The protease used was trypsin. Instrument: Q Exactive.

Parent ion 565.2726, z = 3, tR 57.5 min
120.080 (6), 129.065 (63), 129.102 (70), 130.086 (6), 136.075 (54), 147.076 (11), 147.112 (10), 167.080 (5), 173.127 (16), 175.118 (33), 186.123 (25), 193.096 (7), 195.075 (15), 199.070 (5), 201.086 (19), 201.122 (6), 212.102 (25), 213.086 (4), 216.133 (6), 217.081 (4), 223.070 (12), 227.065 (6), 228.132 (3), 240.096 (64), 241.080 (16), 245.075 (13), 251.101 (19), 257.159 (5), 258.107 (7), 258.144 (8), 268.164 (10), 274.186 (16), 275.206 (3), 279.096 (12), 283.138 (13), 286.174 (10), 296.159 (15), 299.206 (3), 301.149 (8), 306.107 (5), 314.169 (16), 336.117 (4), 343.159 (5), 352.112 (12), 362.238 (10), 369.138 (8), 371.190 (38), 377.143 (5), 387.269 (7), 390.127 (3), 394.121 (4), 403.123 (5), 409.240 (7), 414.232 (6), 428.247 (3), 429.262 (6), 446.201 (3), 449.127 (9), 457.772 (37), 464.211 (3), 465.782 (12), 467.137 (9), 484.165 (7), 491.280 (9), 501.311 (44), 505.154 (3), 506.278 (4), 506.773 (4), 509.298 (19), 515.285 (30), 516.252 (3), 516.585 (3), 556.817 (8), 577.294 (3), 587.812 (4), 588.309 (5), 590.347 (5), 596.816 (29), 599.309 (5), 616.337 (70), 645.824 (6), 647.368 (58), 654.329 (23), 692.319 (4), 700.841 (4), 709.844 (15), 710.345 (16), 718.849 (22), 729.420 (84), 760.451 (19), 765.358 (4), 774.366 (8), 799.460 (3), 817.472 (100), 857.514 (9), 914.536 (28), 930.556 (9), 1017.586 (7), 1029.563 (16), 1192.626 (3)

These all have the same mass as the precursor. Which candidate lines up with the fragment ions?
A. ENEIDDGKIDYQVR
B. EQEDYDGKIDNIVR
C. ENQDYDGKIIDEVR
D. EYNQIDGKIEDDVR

B = EQEDYDGKIDNIVR.

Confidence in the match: very strong
What each peak is: y1 at 175.118; y2 at 274.186; y3 at 387.269; y4 at 501.311; y5 at 616.337; y6 at 729.420; y7 at 857.514; y7²⁺ at 429.262; y8 at 914.536; y8²⁺ at 457.772; y9 at 1029.563; y9²⁺ at 515.285; y10 at 1192.626; y10²⁺ at 596.816; y11²⁺ at 654.329; y12²⁺ at 718.849; b2 at 258.107; y2-NH3 at 257.159; y5-NH3 at 599.309; y9-H2O²⁺ at 506.278; y9-NH3²⁺ at 506.773; y10-H2O²⁺ at 587.812; y12-H2O²⁺ at 709.844; y13-NH3²⁺ at 774.366; b2-H2O at 240.096; b2-NH3 at 241.080; b3-H2O at 369.138; b4-H2O at 484.165; internal GK at 186.123; internal ED-CO at 217.081; internal ED-H2O at 227.065; internal NI at 228.132; internal ED at 245.075; internal DY-CO at 251.101; internal DY at 279.096; internal GKI at 299.206; internal DGK at 301.149; internal YDG at 336.117; internal IDN at 343.159; internal DYD at 394.121; internal DGKI at 414.232; internal YDGK at 464.211; immonium Y at 136.075; y10-H2O²⁺ 13C at 588.309; y12-H2O²⁺ 13C at 710.345